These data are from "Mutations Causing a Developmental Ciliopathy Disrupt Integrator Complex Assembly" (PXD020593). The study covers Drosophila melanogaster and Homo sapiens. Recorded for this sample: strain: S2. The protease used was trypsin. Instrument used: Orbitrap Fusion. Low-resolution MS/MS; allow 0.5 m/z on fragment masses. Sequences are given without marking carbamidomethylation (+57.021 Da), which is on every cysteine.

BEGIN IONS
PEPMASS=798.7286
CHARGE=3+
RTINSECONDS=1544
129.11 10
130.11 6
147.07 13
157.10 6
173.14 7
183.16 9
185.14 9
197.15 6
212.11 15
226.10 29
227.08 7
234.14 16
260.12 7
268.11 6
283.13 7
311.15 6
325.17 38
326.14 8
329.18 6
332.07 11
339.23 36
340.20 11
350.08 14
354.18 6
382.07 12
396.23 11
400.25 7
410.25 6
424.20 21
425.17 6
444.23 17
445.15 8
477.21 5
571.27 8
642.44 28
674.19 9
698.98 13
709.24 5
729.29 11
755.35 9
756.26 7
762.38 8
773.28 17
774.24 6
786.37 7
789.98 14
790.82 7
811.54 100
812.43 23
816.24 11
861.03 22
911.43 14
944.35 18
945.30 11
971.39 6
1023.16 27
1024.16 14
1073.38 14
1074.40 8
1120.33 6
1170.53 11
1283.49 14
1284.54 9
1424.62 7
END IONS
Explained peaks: 571.27 -> y(5); 729.29 -> y(7) +SA; 816.24 -> y(8) +S; 444.23 -> y(9)++ +A; 944.35 -> y(10) +G; 1073.38 -> y(11) +E; 1283.49 -> y(13) +PI; 698.98 -> y(14)++ +L; 811.54 -> y(16)++ +PQ; 861.03 -> y(17)++ +V; 1023.16 -> y(20)++ +PNL; 350.08 -> b(3) +DSM(ox); 674.19 -> b(6) +PNL; 773.28 -> b(7) +V; 789.98 -> b(15)++; 332.07 -> b(3)-H2O; 755.35 -> b(7)-H2O; 396.23 -> y(12)+++ or y(3)-NH3; 642.44 -> y(13)++ or y(6); 774.24 -> b(7) M+1; 945.30 -> y(10) M+1; 1074.40 -> y(11) M+1; 1284.54 -> y(13) M+1
Match: DSM(ox)PNLVPQLPIEGASSASATHR
ID confidence: confident, 99%
Formula: C100H164N30O36S
Share of listed intensity explained: 47%
Backbone bonds with an ion: 11 of 22
Protein: Integrator complex subunit 4 (IntS4, Q9W3E1)
Location: 635-657
Protein's organism: Drosophila melanogaster
Observed mass: 2393.164 Da